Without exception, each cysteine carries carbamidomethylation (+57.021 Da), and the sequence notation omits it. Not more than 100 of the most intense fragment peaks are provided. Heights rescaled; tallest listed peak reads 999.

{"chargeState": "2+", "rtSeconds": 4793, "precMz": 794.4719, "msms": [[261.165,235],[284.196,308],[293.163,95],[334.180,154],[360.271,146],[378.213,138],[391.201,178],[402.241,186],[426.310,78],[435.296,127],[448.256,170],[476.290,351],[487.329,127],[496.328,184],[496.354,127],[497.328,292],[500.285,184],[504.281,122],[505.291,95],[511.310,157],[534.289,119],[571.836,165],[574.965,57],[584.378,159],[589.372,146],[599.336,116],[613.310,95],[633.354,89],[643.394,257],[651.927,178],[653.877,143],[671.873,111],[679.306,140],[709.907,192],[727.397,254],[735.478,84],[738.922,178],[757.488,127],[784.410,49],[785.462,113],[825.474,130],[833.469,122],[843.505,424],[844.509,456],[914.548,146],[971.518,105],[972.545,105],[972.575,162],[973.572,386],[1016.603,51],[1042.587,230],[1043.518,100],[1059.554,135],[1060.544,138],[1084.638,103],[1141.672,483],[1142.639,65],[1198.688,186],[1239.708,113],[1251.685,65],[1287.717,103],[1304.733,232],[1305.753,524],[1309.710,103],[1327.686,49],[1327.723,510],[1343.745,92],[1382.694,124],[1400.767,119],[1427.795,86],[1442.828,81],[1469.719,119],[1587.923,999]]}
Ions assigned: y4 (496.328); y5 (643.394); y7 (843.505); y9 (1084.638); y10 (1141.672); y11 (1304.733); b3 (284.196); b5 (504.281); b12^2+ (671.873); y11-NH3 (1287.717); p-H2O^2+ (785.462); p (1587.923); y7 M+1 (844.509)
Call: IGIYGIQSLFHLVK
Confidence: 99%
Not ruled out: none close
Calculated mass: 1586.9184 Da
Share of listed intensity explained: 30%
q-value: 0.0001
Order not fixed by the main ion series: I1-I3, I6-Q7, S8-L9, H11-L12, V13-K14

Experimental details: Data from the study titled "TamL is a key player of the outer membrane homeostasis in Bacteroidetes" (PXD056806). The sample was taken from Flavobacterium johnsoniae. Recorded for this sample: medium: CYE medium. For digestion, trypsin was used. The spectra were recorded on timsTOF Pro.